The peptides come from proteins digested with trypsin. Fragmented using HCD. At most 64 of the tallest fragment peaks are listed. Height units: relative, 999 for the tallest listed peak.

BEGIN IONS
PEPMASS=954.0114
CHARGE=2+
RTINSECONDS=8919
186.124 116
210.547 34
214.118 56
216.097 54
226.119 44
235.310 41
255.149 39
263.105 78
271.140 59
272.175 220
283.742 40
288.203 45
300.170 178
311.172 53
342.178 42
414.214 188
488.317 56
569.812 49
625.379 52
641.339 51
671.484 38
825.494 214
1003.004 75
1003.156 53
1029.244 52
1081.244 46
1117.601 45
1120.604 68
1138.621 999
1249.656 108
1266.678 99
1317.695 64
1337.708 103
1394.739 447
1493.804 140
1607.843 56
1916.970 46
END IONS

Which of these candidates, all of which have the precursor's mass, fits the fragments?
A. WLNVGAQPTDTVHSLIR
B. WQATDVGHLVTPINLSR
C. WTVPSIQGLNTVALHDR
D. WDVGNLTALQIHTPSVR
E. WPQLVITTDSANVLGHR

A; WLNVGAQPTDTVHSLIR.

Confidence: 99%
Fragment annotation: y2 +IR 288.20, y4 +SL 488.32, y5 +H 625.38, y7 +TV 825.49, y10 +PTD 1138.62, y10²⁺ 569.81, y11 +Q 1266.68, y12 +A 1337.71, y13 +G 1394.74, y14 +V 1493.80, y15 +N 1607.84, b2 +WL 300.17, b3 +N 414.21, b6 +VGA 641.34, y10-H2O 1120.60, y11-NH3 1249.66, a2 272.18, int NV-CO 186.12, int NV 214.12, int QP 226.12, int NVG 271.14, int NVGA 342.18